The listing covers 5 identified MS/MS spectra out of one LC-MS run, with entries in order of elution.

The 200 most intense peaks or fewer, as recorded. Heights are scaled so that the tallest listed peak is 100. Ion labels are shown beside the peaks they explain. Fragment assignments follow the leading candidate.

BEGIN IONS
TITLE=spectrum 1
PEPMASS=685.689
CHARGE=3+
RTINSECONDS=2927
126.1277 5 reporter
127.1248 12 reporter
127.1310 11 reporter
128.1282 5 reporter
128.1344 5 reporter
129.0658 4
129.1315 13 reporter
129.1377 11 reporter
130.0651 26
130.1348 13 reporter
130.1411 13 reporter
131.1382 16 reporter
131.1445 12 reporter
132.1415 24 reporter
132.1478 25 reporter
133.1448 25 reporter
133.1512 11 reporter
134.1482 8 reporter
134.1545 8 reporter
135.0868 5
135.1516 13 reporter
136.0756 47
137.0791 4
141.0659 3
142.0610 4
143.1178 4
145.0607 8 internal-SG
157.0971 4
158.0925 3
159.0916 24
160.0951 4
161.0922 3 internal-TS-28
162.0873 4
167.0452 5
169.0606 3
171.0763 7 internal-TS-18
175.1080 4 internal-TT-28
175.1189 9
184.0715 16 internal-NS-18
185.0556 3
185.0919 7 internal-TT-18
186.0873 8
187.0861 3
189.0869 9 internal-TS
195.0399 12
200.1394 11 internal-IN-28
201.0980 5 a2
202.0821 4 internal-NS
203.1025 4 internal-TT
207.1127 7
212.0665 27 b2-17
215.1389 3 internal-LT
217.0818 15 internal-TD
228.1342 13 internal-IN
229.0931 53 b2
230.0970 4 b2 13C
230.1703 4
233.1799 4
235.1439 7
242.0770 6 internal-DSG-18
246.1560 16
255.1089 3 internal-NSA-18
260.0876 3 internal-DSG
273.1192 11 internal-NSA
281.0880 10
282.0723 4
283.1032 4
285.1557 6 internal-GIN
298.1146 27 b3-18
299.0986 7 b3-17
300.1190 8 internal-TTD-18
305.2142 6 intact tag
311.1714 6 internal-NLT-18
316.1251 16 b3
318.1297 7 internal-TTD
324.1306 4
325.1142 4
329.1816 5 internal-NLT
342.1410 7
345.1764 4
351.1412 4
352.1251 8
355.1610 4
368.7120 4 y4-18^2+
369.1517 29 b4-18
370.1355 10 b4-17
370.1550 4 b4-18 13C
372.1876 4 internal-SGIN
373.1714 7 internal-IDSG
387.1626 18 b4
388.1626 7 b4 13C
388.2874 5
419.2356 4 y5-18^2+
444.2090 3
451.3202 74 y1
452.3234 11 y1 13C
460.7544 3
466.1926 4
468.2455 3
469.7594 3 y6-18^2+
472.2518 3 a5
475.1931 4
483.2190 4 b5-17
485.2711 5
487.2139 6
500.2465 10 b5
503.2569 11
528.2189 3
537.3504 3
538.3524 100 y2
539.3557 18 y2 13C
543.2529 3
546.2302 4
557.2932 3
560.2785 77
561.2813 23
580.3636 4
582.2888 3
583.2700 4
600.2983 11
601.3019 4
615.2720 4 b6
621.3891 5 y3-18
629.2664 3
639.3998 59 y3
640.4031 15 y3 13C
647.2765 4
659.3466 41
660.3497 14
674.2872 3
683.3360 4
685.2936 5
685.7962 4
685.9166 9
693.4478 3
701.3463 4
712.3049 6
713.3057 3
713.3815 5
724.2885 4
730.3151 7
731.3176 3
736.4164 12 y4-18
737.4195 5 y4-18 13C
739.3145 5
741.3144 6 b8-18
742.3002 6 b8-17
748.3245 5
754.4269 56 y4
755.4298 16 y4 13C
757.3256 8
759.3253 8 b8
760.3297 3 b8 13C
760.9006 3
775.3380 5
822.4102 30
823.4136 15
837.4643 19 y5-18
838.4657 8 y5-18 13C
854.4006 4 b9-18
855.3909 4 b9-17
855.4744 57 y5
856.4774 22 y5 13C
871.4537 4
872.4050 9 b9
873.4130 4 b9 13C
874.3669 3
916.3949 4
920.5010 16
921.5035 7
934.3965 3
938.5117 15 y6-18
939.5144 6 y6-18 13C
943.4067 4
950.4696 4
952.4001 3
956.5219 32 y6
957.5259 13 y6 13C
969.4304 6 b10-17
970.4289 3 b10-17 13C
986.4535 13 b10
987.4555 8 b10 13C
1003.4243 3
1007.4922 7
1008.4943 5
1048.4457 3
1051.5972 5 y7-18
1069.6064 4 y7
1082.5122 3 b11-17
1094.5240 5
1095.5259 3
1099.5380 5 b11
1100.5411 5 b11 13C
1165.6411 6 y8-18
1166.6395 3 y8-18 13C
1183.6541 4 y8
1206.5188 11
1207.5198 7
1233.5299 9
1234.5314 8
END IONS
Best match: NNSAIDSGINLTTDTSK[TMTpro] (confident)
Molecular formula: C78[13C]7H144N22[15N]2O34; Organism: Mus musculus; Precursor neutral mass: 2054.045 Da

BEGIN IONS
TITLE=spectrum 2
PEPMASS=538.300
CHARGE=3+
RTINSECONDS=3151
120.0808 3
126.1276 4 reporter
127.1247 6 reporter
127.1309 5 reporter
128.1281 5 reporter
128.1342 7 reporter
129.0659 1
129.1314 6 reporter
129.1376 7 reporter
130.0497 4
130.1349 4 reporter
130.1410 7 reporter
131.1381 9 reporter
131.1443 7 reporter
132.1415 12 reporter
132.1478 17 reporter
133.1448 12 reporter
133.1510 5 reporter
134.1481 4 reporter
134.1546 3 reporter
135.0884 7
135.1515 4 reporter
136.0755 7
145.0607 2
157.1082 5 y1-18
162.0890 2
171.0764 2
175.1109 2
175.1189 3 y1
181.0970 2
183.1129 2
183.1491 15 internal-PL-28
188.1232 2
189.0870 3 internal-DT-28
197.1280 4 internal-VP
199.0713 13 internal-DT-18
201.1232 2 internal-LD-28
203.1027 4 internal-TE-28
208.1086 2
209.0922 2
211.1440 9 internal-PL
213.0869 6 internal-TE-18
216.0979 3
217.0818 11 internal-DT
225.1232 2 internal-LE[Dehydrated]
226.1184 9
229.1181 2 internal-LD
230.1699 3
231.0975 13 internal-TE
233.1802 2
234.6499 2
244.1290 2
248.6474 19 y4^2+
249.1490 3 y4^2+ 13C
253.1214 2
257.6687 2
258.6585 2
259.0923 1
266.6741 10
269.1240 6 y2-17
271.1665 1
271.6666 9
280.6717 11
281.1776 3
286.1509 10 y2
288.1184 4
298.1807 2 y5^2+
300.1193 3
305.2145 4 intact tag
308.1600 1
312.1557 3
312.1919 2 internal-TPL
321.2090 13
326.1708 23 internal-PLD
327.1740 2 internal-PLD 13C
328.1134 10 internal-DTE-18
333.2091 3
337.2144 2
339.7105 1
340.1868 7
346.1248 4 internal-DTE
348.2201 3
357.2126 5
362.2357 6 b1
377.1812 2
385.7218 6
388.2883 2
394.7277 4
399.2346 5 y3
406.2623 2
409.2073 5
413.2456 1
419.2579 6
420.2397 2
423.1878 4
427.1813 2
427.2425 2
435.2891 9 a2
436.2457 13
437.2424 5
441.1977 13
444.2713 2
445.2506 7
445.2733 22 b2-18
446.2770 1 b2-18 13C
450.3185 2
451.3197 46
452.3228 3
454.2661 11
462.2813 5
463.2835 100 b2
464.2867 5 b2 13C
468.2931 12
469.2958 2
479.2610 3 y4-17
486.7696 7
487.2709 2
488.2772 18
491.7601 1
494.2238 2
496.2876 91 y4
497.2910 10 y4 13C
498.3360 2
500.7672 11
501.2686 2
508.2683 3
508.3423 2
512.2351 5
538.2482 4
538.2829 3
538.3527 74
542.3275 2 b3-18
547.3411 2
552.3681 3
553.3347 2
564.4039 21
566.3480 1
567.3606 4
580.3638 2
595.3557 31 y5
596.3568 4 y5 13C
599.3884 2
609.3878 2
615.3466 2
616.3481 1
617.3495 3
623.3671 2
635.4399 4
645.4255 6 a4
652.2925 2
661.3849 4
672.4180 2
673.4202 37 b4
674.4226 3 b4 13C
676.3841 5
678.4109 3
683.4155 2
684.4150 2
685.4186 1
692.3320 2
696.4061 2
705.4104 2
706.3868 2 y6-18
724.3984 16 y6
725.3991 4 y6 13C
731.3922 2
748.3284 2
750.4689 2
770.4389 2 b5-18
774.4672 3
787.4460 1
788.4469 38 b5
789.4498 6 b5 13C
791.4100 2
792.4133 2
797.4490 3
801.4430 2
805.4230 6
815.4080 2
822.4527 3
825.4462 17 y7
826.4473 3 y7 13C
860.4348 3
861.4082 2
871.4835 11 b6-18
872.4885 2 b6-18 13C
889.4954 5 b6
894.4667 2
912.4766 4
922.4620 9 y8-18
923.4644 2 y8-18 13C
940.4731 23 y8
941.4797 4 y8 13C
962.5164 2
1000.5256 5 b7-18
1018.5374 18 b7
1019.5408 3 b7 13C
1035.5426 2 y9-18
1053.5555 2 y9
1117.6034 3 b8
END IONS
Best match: [TMTpro]-GTPLDTEVPLE[Dehydrated]R (fairly confident)
Molecular formula: C65[13C]7H118N16[15N]2O23; Precursor neutral mass: 1611.878 Da

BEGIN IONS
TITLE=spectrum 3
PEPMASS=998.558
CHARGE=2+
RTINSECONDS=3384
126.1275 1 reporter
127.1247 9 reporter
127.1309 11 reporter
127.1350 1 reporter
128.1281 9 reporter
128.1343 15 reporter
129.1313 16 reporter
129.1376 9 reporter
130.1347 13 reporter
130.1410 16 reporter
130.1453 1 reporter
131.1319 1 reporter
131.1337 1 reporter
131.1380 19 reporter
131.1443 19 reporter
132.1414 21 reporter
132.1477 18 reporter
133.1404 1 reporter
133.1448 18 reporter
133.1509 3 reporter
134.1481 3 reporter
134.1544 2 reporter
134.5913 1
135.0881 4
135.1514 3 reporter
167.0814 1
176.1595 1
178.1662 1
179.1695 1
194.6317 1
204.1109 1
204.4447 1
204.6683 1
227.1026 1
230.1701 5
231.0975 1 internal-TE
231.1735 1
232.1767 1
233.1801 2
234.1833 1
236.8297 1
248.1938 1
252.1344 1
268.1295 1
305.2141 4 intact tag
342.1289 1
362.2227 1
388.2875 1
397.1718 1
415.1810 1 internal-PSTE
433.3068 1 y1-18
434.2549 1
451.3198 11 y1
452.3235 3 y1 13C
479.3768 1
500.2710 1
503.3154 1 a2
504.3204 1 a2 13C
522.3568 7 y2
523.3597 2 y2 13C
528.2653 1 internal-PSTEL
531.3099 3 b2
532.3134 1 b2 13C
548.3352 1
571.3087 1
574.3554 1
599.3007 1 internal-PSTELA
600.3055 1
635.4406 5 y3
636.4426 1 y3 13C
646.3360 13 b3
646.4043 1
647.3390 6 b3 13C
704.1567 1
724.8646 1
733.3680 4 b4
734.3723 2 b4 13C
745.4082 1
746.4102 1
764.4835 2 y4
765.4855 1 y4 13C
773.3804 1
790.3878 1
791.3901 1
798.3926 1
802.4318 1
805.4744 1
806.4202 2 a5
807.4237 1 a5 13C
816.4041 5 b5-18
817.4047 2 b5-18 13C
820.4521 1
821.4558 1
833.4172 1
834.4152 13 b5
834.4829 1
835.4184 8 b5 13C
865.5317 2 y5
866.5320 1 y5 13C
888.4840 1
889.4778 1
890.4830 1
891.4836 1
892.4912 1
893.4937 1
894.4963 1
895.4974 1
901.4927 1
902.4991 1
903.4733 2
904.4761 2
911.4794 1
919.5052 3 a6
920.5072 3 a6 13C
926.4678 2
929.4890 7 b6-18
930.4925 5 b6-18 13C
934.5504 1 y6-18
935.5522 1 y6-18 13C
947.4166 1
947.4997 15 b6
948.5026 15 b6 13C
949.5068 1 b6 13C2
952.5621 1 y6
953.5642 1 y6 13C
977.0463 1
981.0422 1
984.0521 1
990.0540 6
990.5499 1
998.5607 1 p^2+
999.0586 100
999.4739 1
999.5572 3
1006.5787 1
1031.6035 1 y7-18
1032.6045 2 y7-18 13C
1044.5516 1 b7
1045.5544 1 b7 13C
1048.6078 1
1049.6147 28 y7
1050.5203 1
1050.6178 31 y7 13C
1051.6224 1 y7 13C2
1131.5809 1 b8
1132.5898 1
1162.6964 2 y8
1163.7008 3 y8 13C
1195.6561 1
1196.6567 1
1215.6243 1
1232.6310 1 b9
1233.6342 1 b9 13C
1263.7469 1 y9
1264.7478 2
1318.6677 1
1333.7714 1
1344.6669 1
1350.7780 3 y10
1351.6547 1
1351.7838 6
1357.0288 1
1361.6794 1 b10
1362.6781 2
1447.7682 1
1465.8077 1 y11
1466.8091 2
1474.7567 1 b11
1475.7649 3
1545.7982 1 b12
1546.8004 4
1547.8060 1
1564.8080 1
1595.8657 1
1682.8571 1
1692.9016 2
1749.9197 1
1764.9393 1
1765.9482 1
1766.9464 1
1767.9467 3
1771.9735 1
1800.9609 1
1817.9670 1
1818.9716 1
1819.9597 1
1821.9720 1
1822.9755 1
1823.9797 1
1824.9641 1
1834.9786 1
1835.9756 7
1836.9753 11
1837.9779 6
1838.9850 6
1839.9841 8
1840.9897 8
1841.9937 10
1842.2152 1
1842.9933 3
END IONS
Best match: [TMTpro]-PEDSTIPSTELAK[TMTpro] (confident)
Molecular formula: C75[13C]14H148N16[15N]4O30; Organism: Mus musculus; Precursor neutral mass: 1995.101 Da

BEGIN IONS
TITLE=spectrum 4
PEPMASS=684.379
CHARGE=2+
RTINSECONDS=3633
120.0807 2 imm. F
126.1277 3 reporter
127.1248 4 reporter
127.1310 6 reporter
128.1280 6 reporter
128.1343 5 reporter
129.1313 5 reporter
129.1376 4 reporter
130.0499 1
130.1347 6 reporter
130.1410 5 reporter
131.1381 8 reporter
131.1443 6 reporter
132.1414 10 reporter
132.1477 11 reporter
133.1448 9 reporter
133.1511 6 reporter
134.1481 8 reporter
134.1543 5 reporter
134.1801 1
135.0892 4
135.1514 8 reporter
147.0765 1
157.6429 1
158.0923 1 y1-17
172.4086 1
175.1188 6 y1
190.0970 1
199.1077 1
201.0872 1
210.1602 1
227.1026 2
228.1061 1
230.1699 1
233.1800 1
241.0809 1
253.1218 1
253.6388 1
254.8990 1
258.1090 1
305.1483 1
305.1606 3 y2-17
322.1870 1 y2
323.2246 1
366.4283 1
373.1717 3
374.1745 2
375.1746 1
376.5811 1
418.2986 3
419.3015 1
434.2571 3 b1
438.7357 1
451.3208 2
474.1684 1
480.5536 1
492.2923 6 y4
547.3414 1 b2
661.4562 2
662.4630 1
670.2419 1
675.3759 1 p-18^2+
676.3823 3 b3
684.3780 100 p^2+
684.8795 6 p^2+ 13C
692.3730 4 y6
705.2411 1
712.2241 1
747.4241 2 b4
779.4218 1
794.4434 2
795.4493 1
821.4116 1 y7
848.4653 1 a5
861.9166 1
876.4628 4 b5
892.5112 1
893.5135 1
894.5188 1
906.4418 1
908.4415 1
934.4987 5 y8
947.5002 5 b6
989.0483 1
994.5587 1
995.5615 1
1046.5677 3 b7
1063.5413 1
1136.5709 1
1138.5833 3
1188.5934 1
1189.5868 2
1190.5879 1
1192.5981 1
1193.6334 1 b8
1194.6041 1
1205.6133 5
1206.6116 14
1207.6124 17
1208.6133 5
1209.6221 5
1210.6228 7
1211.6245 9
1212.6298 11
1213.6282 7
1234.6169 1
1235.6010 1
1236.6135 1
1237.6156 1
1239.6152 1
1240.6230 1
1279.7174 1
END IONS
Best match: [TMTpro]-ELEAEAVFR (confident)
Molecular formula: C55[13C]7H99N13[15N]2O19; Precursor neutral mass: 1366.743 Da

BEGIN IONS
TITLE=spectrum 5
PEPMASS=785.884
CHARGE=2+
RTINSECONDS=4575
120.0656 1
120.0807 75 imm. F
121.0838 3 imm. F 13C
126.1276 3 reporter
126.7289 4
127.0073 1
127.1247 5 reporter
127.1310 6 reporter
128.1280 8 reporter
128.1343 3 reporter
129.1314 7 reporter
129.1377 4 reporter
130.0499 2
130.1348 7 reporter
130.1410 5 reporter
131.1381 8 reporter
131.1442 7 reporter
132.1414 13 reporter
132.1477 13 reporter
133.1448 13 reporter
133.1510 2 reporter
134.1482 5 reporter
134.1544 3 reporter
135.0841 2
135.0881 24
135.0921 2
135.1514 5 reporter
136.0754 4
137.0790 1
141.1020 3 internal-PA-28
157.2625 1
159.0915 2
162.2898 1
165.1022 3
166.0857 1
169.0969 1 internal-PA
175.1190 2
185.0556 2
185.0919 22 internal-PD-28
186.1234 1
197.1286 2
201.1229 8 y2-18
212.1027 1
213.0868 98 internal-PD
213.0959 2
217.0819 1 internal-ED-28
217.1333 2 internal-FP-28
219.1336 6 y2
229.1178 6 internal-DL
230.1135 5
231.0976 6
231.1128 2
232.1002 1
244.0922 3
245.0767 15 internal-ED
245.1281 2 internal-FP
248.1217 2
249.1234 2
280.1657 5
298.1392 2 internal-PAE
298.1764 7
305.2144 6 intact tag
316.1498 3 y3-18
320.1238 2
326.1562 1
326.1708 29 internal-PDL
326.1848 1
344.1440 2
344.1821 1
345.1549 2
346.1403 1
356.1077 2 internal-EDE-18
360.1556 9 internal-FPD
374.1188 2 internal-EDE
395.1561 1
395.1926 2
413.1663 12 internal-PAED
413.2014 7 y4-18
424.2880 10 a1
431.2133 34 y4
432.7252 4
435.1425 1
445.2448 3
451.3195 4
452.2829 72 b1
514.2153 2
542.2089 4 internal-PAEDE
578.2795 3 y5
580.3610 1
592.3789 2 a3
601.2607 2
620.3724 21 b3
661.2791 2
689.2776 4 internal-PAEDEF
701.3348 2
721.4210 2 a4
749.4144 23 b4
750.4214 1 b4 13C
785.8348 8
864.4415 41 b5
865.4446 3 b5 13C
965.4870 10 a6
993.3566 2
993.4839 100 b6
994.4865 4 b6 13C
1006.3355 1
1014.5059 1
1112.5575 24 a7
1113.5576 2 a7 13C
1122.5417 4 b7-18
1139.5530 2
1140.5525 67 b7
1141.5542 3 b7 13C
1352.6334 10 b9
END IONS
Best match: [TMTpro]-FPAEDEFPDLS (confident)
Molecular formula: C66[13C]7H104N12[15N]2O24; Organism: Mus musculus; Precursor neutral mass: 1569.753 Da

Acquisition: Species sampled: Mus musculus. The sample: extract: streptavidin-enriched biotinylated proteins; fraction: fraction 3. The digest was prepared with trypsin. The fragments were produced by HCD.